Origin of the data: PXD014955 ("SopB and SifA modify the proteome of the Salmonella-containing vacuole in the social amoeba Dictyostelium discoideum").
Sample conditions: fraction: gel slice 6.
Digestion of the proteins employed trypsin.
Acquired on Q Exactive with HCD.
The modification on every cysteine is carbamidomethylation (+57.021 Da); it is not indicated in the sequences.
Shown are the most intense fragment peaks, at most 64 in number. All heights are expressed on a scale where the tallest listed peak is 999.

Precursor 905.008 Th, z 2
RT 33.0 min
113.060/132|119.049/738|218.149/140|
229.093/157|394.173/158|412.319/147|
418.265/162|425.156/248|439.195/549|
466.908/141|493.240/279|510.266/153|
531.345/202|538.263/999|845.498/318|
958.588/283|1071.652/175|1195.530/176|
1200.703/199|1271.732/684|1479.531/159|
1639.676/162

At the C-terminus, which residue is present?
Lysine, i.e. K.

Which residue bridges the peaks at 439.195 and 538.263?
gap=99.068; residue=valine (V); residue mass=99.068

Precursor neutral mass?
In daltons, 1808.001, from (m/z − 1.00728) × 2.

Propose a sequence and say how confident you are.
#1 (pyro)-QVNNVAELINTVLSIAK, 99%

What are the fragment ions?
538.263  b_5
1271.732  y_12
439.195  b_4
845.498  y_8
958.588  y_9
531.345  y_5
1200.703  y_11
1071.652  y_10
418.265  y_4
229.093  internal NN
510.266  a_5
218.149  y_2